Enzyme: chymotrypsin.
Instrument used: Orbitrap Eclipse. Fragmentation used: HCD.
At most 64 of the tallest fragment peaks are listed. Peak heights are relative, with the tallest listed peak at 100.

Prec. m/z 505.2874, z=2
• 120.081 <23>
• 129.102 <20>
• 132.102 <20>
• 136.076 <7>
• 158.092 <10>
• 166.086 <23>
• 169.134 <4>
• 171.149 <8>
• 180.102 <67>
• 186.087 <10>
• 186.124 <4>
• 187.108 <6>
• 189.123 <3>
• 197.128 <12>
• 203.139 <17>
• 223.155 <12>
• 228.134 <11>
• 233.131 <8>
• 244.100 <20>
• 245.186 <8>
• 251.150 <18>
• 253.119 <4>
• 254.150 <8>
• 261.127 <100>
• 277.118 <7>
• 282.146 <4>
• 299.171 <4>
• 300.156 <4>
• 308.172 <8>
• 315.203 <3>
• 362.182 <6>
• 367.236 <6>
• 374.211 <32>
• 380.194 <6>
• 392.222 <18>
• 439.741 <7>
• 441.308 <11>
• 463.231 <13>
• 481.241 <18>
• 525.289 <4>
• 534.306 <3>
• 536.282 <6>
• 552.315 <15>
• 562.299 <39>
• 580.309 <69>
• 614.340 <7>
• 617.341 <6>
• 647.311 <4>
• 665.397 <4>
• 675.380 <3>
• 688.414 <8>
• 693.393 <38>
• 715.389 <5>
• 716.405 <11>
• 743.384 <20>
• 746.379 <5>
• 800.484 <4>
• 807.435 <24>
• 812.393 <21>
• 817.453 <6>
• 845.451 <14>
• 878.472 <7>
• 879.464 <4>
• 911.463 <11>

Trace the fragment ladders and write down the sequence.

Taking the precursor at m/z 505.2874 with its charge of 2+, we get a neutral mass of 1008.560 Da.

Take a proton (1.007) as the start and read the b series from the N-terminus:
b2 251.150: +250.143 = a gap that may be H + L/I (this step gives no order)
b3 380.194: +129.044 = E
b4 481.241: +101.047 = T
b5 580.309: +99.068 = V
b6 693.393: +113.084 = L/I
b7 807.435: +114.042 = N
b8 878.472: +71.037 = A
End of the b ladder to MH+ - H2O: 113.08 = L/I

Result: {250.143}ETVLNAL, incomplete where a mass is shown. L = Leu or Ile.

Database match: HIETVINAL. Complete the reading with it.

250.143 = HI (calculated 250.143)
The whole peptide comes to 1008.560 Da, against 1008.560 measured.

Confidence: 0.99
Assigned peaks: 132.102: y1 | 203.139: y2 | 223.155: a2 | 251.150: b2 | 299.171: y3-H2O | 300.156: y3-NH3 | 362.182: b3-H2O | 380.194: b3 | 439.741: b8(2+) | 463.231: b4-H2O | 481.241: b4 | 552.315: a5 | 562.299: b5-H2O | 580.309: b5 | 665.397: a6 | 675.380: b6-H2O | 693.393: b6 | 807.435: b7 | 878.472: b8